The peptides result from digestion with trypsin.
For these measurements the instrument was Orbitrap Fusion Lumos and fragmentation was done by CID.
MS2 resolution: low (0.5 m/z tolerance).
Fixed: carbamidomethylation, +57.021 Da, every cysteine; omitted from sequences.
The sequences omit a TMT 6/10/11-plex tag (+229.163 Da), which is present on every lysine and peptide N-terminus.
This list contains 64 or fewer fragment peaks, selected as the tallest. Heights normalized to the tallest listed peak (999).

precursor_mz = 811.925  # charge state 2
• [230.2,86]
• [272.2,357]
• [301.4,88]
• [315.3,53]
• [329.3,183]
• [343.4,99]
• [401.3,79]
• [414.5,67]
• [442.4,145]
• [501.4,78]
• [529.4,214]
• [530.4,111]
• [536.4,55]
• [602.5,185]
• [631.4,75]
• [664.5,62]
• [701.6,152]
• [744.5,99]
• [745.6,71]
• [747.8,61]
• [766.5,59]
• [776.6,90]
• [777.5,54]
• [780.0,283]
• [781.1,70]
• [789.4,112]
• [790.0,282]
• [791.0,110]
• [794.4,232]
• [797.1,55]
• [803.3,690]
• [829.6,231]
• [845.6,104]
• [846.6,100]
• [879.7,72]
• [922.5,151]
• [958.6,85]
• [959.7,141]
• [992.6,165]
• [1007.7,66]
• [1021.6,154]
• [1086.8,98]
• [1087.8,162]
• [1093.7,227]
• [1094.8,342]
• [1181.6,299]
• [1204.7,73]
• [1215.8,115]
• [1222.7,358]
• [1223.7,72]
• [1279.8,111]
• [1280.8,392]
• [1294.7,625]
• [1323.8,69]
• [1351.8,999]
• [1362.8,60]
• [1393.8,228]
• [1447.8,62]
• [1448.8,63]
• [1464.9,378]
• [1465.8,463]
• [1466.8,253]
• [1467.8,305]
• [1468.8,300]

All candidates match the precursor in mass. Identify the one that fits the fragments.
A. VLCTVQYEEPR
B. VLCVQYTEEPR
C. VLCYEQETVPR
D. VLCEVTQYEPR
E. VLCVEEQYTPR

Best fit: B

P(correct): 99%
Fragment matches:
b9+: 1351.8
p-H2O++: 803.3
y10+: 1294.7
b8+: 1222.7
y2+: 272.2
y9+: 1181.6
y6+: 794.4
b5+: 829.6
b7+: 1093.7
b3+: 602.5
b1+: 329.3
b6+: 992.6
y8+: 1021.6
b4+: 701.6
y7+: 922.5
b2+: 442.4
a1+: 301.4
y3+: 401.3
y5+: 631.4
b8-H2O+: 1204.7
b8+ isotope: 1223.7
a9+: 1323.8
a2+: 414.5
b10+: 1448.8